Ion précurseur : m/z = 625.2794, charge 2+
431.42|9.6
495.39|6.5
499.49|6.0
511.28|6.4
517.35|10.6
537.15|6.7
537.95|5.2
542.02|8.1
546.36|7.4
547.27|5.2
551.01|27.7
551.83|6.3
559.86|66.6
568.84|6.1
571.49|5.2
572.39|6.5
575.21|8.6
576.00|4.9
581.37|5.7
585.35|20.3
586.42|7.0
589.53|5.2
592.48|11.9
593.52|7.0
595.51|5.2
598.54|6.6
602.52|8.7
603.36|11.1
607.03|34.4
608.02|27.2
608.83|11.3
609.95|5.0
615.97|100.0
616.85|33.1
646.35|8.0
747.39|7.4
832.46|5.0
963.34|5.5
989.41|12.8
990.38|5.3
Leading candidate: SAKETDDNQEL
P(correct): 99%
Chemical formula: C49H80N14O24
Error: -2.2 ppm
Matched intensity: 41%
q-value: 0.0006
Order not fixed by the main ion series: S1-A2, E4-T5
Marked peaks:
b8 2+ 431.42
b5 517.35
y9 2+ 546.36
b10 2+ 559.86
precursor-H2O 2+ 615.97
b7 747.39
y8 963.34
b9 989.41
b9 13C 990.38

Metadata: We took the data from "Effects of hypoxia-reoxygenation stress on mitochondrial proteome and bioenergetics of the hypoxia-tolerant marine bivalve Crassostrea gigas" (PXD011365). Sample source (organism): Magallana gigas. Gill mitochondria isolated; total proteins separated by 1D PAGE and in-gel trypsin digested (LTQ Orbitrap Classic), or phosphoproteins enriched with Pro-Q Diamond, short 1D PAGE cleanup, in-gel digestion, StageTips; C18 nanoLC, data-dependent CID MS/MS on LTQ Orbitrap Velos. Experimental condition: material: gill mitochondria; extract: phosphoprotein-enriched mitochondrial proteins. Enzymatic digestion was performed using trypsin. Low-resolution MS/MS; allow 0.5 m/z on fragment masses.